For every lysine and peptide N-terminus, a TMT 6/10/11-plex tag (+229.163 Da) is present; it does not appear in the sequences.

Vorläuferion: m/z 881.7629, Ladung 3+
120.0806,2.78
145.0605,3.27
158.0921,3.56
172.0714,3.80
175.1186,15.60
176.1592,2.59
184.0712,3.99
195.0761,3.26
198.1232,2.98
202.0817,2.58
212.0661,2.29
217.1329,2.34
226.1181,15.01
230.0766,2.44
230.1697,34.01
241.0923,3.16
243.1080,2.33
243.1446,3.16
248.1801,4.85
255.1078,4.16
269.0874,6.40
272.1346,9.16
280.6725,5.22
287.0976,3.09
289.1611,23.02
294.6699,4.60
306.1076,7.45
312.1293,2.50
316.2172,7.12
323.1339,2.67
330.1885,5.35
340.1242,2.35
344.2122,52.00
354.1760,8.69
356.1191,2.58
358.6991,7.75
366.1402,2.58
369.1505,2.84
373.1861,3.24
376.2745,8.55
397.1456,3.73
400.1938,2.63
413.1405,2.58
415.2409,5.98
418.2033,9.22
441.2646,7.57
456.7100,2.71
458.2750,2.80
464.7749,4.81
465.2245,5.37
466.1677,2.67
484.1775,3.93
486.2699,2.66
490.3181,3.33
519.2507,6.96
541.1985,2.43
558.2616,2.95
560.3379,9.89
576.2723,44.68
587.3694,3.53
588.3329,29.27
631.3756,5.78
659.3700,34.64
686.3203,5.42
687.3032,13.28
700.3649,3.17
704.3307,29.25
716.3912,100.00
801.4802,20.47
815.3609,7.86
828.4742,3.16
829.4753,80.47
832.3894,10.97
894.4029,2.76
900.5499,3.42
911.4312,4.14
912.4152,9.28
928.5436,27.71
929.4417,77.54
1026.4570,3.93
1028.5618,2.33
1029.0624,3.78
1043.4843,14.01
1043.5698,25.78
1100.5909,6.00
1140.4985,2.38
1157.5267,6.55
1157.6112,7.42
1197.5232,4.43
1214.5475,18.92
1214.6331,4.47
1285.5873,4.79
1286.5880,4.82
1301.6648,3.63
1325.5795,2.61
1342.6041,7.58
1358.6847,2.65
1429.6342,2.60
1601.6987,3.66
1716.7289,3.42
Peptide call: NPFAGLVDGGGSGAGNNPQQGTENR (0.99)
Modified residues: only the fixed ones
Elemental formula: C106[13C]4H172N35[15N]O40
Calculated mass: 2642.2636 Da
Mass error: +1.2 ppm
Explained intensity: 86%
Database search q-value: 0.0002
Protein's organism: Drosophila melanogaster
Measured neutral mass: 2642.267 Da
Order not shown by the fragments: none
Peak annotations: 175.1186 -> y1 +R | 289.1611 -> y2 +N | 418.2033 -> y3 +E | 519.2507 -> y4 +T | 576.2723 -> y5 +G | 704.3307 -> y6 +Q | 832.3894 -> y7 +Q | 929.4417 -> y8 +P | 465.2245 -> y8 2+ | 1043.4843 -> y9 +N | 1157.5267 -> y10 +N | 1214.5475 -> y11 +G | 1285.5873 -> y12 +A | 1342.6041 -> y13 +G | 1429.6342 -> y14 +S | 344.2122 -> b1 +N | 441.2646 -> b2 +P | 588.3329 -> b3 +F | 659.3700 -> b4 +A | 716.3912 -> b5 +G | 829.4753 -> b6 +L | 928.5436 -> b7 +V | 1043.5698 -> b8 +D | 1100.5909 -> b9 +G | 1157.6112 -> b10 +G | 1214.6331 -> b11 +G | 1301.6648 -> b12 +S | 1358.6847 -> b13 +G | 158.0921 -> y1-NH3 | 272.1346 -> y2-NH3 | 400.1938 -> y3-H2O | 558.2616 -> y5-H2O | 686.3203 -> y6-H2O | 687.3032 -> y6-NH3 | 815.3609 -> y7-NH3 | 911.4312 -> y8-H2O | 912.4152 -> y8-NH3 | 456.7100 -> y8-NH3 2+ | 1026.4570 -> y9-NH3 | 1140.4985 -> y10-NH3 | 1197.5232 -> y11-NH3 | 1325.5795 -> y13-NH3 | 316.2172 -> a1 | 560.3379 -> a3 | 631.3756 -> a4 | 801.4802 -> a6 | 900.5499 -> a7 | 145.0605 -> int GS | 172.0714 -> int GN | 184.0712 -> int GGS-H2O | 198.1232 -> int PQ-CO | 202.0817 -> int GGS | 226.1181 -> int PQ | 230.0766 -> int DGG | 243.1080 -> int AGN | 287.0976 -> int DGGG | 354.1760 -> int PQQ | 373.1861 -> int PFAG | 486.2699 -> int PFAGL | 120.0806 -> Imm-F | 230.1697 -> whole tag | 1286.5880 -> y12 isotope

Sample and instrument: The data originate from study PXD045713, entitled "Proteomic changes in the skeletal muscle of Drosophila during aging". The sample was obtained from Drosophila melanogaster. Conditions of this sample: run type: fraction series; strain: w1118; material: thorax (skeletal muscle), male; mixed conditions: age 1 week and 8 weeks; fraction: 1. The digesting enzyme was trypsin. Acquired on Orbitrap Fusion with HCD.